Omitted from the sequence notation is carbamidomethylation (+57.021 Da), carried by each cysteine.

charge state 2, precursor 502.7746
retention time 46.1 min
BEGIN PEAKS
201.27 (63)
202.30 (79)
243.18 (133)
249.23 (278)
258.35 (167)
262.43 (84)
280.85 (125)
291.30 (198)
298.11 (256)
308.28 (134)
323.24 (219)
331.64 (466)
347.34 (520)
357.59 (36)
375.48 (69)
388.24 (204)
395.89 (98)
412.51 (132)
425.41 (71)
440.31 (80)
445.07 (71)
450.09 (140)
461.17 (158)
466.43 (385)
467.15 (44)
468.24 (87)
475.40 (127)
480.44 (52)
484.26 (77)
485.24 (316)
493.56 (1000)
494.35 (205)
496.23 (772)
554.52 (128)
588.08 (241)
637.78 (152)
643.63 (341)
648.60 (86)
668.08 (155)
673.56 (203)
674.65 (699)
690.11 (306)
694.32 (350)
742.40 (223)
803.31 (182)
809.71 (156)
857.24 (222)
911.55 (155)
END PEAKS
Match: not identified

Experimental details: This one is from Oncorhynchus mykiss. Sample details: material: egg; extract: 1% SDS lysate, in-gel trypsin digest. Protein cleavage by trypsin. Fragmentation by CID; spectra measured on LTQ Orbitrap Elite. Fragments were measured at unit resolution, so match them within 0.5 m/z.